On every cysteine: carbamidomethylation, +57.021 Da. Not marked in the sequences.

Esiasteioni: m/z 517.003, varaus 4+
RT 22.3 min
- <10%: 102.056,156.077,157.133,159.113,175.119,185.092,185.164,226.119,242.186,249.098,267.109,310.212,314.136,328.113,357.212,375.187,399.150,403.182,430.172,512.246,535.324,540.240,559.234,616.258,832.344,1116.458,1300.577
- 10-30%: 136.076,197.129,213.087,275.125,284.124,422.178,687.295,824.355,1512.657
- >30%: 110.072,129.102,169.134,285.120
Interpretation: PVLKDPDAIYEHAGHHHE
Est. probability: 0.99
Modifications: none | Formula: C92H133N27O28 | Backbone bonds with an ion: 11 of 17 | Protein match: Phosphoribosyl-AMP cyclohydrolase (hisI, Q9HUB7) | Residues: 117-134 | Species: Pseudomonas aeruginosa
Labelled peaks: 102.056 is imm E; 110.072 is imm H; 136.076 is imm Y; 169.134 is a2; 185.092 is DP-CO internal; 197.129 is b2; 213.087 is DP internal; 242.186 is LK internal; 267.109 is y2-H2O; 275.125 is HH internal; 284.124 is PDA internal; 285.120 is y2; 310.212 is b3; 328.113 is DPD internal; 357.212 is LKD internal; 399.150 is DPDA internal; 403.182 is HAGH internal; 422.178 is y3; 430.172 is YEH internal; 535.324 is b5-H2O; 559.234 is y4; 616.258 is y5; 687.295 is y6; 824.355 is y7; 1116.458 is y9; 1300.577 is y11; 1512.657 is y13

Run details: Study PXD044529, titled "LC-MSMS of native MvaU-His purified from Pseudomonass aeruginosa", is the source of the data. Species of origin: Pseudomonas aeruginosa PAO1. Sample details: strain: MPAO1 mvaU-His; material: purified MvaU-His protein (gel band). Peptides were generated by digestion with trypsin. The experiment used Q Exactive as its mass spectrometer.